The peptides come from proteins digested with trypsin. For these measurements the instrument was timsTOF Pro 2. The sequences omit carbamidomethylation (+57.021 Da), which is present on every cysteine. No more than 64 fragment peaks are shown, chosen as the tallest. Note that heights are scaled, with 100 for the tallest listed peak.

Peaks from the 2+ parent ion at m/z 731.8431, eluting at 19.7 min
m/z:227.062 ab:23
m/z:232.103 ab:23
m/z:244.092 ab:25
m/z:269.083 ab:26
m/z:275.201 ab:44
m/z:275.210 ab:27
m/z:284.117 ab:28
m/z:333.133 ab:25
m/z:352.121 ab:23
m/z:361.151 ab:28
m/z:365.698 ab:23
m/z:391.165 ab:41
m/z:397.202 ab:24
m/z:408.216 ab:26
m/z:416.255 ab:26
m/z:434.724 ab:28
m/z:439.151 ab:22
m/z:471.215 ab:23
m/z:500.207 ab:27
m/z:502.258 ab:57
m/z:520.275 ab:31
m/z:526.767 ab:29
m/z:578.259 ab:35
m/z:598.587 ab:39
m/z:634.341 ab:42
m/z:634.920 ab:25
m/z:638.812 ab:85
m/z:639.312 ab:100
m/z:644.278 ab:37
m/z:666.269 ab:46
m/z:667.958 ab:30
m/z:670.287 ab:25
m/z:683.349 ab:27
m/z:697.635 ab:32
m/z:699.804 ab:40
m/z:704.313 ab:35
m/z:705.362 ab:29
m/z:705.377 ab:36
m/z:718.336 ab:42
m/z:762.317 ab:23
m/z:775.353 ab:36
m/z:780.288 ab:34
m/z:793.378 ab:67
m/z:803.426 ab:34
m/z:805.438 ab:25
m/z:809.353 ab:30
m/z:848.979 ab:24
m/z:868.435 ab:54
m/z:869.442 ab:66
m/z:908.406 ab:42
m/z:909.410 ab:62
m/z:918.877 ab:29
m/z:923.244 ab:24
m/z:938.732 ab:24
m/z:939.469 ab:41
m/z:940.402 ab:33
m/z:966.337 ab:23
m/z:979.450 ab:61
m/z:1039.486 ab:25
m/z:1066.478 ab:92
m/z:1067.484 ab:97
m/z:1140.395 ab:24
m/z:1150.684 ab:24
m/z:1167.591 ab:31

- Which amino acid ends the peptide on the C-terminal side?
  R = arginine.

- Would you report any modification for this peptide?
  Nope.

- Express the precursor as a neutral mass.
  The neutral mass is 1461.672 Da, from (m/z − 1.00728) × 2.

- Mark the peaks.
  b3+: 284.117
b4+: 397.202
y4+: 502.258
y11++: 638.812
y11++ iso1: 639.312
b7+: 670.287
y6+: 793.378
y7+: 908.406
y8+: 979.450
y9+: 1066.478
y9+ iso1: 1067.484

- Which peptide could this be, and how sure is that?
  1. ADPLSADYQPETR - high

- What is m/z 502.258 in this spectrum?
  Ion y4+ is the peak at m/z 502.258: the last 4 residues (PETR), charge 1+.